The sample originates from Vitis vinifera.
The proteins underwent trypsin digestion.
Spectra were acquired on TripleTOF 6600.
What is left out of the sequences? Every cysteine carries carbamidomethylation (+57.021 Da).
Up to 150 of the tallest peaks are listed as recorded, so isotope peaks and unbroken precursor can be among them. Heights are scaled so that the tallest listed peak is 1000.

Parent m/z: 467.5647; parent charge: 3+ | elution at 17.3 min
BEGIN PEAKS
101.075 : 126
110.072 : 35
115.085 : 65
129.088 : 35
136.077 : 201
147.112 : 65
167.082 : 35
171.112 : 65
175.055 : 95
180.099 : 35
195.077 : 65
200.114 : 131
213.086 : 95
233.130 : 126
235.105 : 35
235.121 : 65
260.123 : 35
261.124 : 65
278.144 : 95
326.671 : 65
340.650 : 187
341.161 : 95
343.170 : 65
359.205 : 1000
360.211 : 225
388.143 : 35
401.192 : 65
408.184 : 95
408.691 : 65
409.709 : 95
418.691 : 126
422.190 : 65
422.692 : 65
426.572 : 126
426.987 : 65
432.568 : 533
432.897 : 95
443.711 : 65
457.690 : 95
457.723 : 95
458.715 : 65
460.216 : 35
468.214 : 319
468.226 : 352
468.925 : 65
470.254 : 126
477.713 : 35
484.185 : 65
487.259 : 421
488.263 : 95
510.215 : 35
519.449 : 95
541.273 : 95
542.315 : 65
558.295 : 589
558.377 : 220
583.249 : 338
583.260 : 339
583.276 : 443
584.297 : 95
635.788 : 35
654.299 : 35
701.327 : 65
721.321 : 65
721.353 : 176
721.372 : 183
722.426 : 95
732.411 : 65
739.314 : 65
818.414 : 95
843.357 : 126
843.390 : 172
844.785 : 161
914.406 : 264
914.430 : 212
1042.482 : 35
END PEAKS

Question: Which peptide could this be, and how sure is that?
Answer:
* GAAHM(+15.99)VPYAQPSR: 99%

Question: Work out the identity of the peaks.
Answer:
359.21: y3
558.30: y5
487.26: y4
583.26: b6
360.21: y3 13C
914.43: b9
136.08: Y immonium
340.65: b7^2
721.37: y6
843.39: b8
101.08: a2
233.13: int. PY-CO
470.25: y4-NH3
409.71: y7^2
457.72: b9^2
488.26: y4 13C
541.27: y5-NH3
818.41: y7
235.12: y4-H2O^2
261.12: int. PY
401.19: y7-NH3^2
422.19: b8^2
422.69: b8^2 13C
484.19: b5
110.07: H immonium
180.10: y3^2
235.11: int. YA
460.22: int. PYAQ
1042.48: b10

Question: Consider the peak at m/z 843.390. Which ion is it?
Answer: mz=843.390; ion=b8; description=the first 8 residues (GAAHMVPY), charge 1+

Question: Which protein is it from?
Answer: Carboxypeptidase (VitviT2T_027985, A0ABY9DS94), residues 431 to 443; the same sequence is also encoded elsewhere (other genes: 2).

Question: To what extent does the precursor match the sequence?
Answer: With a calculated m/z of 467.5628, the error comes to +4.0 ppm.